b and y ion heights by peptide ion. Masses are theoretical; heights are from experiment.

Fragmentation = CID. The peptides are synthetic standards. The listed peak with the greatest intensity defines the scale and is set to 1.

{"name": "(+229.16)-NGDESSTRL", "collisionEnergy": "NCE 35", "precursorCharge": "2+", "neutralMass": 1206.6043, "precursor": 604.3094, "m_z": [920.4159,864.4058,819.3682,807.3843,732.3362,692.3574,645.3041,563.3148,538.7621,516.2615,476.2827,432.7065,401.2346,389.2507,344.2131], "height": [0.07,0.08,0.12,0.02,0.11,0.74,0.31,0.35,0.53,1.00,0.02,0.02,0.06,0.02,0.07], "label": ["b7","y8","b6","y7","b5","y6","b4","y5","b8 2+","b3","y4","y8 2+","b2","y3","b1"]}

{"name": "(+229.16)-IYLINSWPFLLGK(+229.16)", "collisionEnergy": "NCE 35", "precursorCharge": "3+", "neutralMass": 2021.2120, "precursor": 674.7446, "m_z": [1290.7407,1176.6979,1119.6400,1089.6658,933.5607,903.5865,846.5287,840.4897,806.5338,758.9581,732.4857,702.4161,659.4653,645.8740,619.4017,588.8525,546.3813,545.3365,506.3176,452.2969,433.2972,376.2757,343.2543,330.2363,217.1522], "height": [0.01,0.02,0.18,0.02,0.09,0.80,0.06,0.02,0.06,0.03,0.06,0.06,0.68,0.17,0.10,0.02,0.58,0.14,0.06,0.42,1.00,0.23,0.04,0.03,0.01], "label": ["y9","y8","b7","y7","b6","y6","b5","y12 2+","y5","y11 2+","b4","y10 2+","y4","y9 2+","b3","y8 2+","y3","y7 2+","b2","y6 2+","y2","y1","b1","y4 2+","y2 2+"]}

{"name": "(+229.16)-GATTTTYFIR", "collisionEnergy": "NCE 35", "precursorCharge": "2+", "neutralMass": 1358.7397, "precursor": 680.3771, "m_z": [1185.6353,1073.5626,1072.5513,1002.5255,925.4828,901.4778,800.4301,762.4195,699.3824,661.3718,598.3348,560.3242,537.2849,501.7664,459.2765,451.2425,435.2714,400.7187,358.2288,350.1949,288.2030,287.1917], "height": [0.58,0.66,1.00,0.38,0.87,0.32,0.18,0.62,0.13,0.25,0.16,0.18,0.04,0.05,0.20,0.02,0.08,0.02,0.18,0.01,0.07,0.14], "label": ["b9","y9","b8","y8","b7","y7","y6","b6","y5","b5","y4","b4","y9 2+","y8 2+","b3","y7 2+","y3","y6 2+","b2","y5 2+","y2","b1"]}

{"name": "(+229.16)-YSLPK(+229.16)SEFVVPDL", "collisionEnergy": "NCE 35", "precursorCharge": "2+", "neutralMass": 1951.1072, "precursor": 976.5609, "m_z": [1608.9402,1509.8717,1359.7721,1263.7349,911.0135,853.5001,818.4294,804.9737,755.4395,705.9053,632.3711,593.3496,480.2656,393.2336,344.1816], "height": [0.04,0.02,0.02,0.01,0.32,0.03,0.02,1.00,0.56,0.18,0.07,0.02,0.01,0.01,0.02], "label": ["b10","b9","y10","b7","b12 2+","b11 2+","y7","b10 2+","b9 2+","b8 2+","b7 2+","b3","b2","b1","y3"]}

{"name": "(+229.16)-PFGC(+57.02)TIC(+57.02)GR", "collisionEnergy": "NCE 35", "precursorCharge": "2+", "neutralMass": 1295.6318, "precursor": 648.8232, "m_z": [1122.5273,1065.5059,970.4233,905.4752,823.3549,792.3912,766.3334,691.3435,606.3028,531.3129,505.2551,485.7153,474.2914,412.1811,392.1711,383.6704,327.2230,232.1404], "height": [0.37,0.43,0.40,1.00,0.76,0.82,0.21,0.34,0.30,0.27,0.32,0.06,0.49,0.04,0.15,0.01,0.02,0.13], "label": ["b8","b7","y8","b6","y7","b5","y6","b4","y5","b3","y4","y8 2+","b2","y7 2+","y3","y6 2+","b1","y2"]}

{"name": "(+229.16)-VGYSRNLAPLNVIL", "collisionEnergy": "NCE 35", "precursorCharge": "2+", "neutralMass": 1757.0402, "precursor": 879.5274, "m_z": [1513.8688,1429.8162,1414.8004,1300.7574,1209.7313,1090.6206,1019.5836,906.4995,813.9801,792.4565,757.4380,739.4713,715.4117,707.9039,686.9010,668.4341,650.8824,636.3555,594.3403,549.3234,545.8140,510.2954,458.2973,329.2386], "height": [0.02,0.03,0.02,0.03,0.02,0.24,0.05,0.01,0.93,0.06,1.00,0.04,0.03,0.83,0.01,0.06,0.07,0.02,0.02,0.01,0.04,0.01,0.01,0.02], "label": ["b12","y13","b11","b10","y11","b8","b7","b6","b13 2+","b5","b12 2+","y7","y13 2+","b11 2+","y12 2+","y6","b10 2+","b4","b9 2+","b3","b8 2+","b7 2+","y4","b1"]}

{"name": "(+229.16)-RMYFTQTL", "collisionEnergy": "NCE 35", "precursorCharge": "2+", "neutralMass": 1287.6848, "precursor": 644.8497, "m_z": [1157.5975,1056.5498,928.4912,827.4435,772.3876,680.3751,609.3243,579.3024,528.7786,517.3118,464.7492,462.2558,414.2254,386.2713,361.2082,233.1496], "height": [0.04,0.32,0.14,0.19,0.02,0.11,0.05,0.92,1.00,0.07,0.14,0.03,0.07,0.08,0.02,0.08], "label": ["b7","b6","b5","b4","y6","b3","y5","b7 2+","b6 2+","b2","b5 2+","y4","b4 2+","b1","y3","y2"]}

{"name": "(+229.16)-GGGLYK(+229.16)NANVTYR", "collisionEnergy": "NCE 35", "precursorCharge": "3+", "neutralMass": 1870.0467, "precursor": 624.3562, "m_z": [1357.7426,1194.6792,1034.6399,848.9748,837.4213,792.9384,767.4431,764.4277,735.9169,723.3784,716.9193,679.3749,677.3820,667.3851,652.3413,610.3636,597.8433,574.8450,538.2984,517.8236,514.3187,439.2299,401.2346,362.1928,344.2131,338.1823,287.1917], "height": [0.02,0.01,0.01,0.43,0.18,0.13,0.76,0.07,0.03,0.11,0.66,0.17,0.07,0.95,0.08,0.82,0.23,1.00,0.12,0.34,0.18,0.10,0.05,0.02,0.04,0.05,0.04], "label": ["y9","y8","b6","b12 2+","y7","y12 2+","b11 2+","y11 2+","y10 2+","y6","b10 2+","y9 2+","b5","b9 2+","y5","b8 2+","y8 2+","b7 2+","y4","b6 2+","b4","y3","b3","y6 2+","b2","y2","b1"]}

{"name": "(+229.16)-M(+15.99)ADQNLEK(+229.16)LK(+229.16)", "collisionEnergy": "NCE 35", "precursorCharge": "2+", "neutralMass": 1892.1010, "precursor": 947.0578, "m_z": [1330.8458,846.6177,665.9266,563.2697,376.2757], "height": [0.67,0.67,1.00,0.33,0.33], "label": ["y7","y3","y7 2+","b3","y1"]}

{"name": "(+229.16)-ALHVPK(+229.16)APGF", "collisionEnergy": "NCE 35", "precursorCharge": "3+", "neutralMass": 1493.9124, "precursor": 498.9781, "m_z": [944.5767,845.5082,748.4555,665.4240,650.4187,636.9133,597.8635,588.3869,552.8683,551.3503,541.3214,472.7920,423.2578,414.2914,391.1976,374.2394,325.7130,320.1605,301.2073,276.1788,223.1077,166.0863], "height": [0.02,0.79,0.04,0.13,0.66,0.07,0.02,0.98,0.48,0.99,0.07,0.46,1.00,0.48,0.14,0.02,0.37,0.54,0.06,0.87,0.03,0.05], "label": ["y7","y6","y5","b9 2+","b4","b8 2+","y9 2+","b7 2+","b6 2+","b3","y8 2+","y7 2+","y6 2+","b2","y4","b5 2+","b4 2+","y3","b1","b3 2+","y2","y1"]}